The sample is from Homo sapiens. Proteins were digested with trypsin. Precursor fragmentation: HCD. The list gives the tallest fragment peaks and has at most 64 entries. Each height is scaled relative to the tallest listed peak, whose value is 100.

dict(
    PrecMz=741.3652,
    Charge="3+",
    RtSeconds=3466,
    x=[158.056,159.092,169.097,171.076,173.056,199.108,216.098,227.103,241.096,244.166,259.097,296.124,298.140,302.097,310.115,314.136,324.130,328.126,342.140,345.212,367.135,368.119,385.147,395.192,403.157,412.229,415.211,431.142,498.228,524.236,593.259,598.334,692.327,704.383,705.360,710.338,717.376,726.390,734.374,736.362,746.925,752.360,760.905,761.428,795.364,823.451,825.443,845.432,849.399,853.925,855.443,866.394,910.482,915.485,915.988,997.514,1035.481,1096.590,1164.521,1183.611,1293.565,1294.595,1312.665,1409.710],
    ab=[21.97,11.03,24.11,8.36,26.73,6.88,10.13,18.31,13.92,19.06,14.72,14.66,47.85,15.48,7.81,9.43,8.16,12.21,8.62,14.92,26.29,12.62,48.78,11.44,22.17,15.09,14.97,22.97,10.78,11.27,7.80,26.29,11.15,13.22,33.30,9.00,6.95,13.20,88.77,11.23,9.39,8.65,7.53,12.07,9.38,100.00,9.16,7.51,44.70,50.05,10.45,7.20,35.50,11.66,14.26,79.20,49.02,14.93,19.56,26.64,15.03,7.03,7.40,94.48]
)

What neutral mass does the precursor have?
By the relation M = (m/z − 1.00728) × 3, M is 2221.074 Da.

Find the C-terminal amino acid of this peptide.
Lysine (K).

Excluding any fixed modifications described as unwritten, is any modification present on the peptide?
Yes, it has carbamylation on the N-terminus.

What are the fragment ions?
{"y3": 415.211, "y6": 726.390, "y7": 823.451, "y7++": 412.229, "y8": 910.482, "y9": 997.514, "y10": 1096.590, "y11": 1183.611, "y12": 1312.665, "y13": 1409.710, "y13++": 705.360, "y16++": 853.925, "b1": 158.056, "b4": 403.157, "b2-H2O": 241.096, "b3-H2O": 328.126, "b4-H2O": 385.147, "b5-H2O": 498.228, "b8-H2O": 795.364, "b13-H2O": 1294.595, "internal-PA": 169.097, "internal-PT": 199.108, "internal-EP": 227.103, "internal-PES-H2O": 296.124, "internal-PAE": 298.140, "internal-PES": 314.136, "internal-PAEP": 395.192, "internal-PAEPE": 524.236}

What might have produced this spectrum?
[+43.0058]-NTSGLPAEPESVSSPPTLHMK
Conf.: 99%
Alternative assignments: none close

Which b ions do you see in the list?
b1 and b4.

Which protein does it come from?
MAX gene-associated protein (MGA, Q8IWI9), residues 2950 to 2970.

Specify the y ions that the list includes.
y3, y6, y7, y8, y9, y10, y11, y12, y13 and y16.

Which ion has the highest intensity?
mz=823.451; ion=y7; description=the last 7 residues (PPTLHMK), charge 1+